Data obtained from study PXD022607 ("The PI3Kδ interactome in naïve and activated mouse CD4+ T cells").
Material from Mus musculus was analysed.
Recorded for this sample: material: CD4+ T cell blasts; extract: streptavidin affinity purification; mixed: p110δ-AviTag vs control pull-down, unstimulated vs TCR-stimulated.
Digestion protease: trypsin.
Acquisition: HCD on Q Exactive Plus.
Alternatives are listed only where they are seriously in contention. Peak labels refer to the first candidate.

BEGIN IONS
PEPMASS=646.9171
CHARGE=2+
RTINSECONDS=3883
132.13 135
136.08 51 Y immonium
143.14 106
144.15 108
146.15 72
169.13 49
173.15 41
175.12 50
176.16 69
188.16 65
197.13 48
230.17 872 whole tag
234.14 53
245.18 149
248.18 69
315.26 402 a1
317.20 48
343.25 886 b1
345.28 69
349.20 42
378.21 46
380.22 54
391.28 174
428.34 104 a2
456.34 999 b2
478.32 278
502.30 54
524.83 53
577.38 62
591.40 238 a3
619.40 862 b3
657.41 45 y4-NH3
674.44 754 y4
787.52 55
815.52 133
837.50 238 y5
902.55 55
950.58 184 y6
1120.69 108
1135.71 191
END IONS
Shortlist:
1. [TMT6plex]-IIYIANK[TMT6plex]: 70%
Observed mass: 1291.820 Da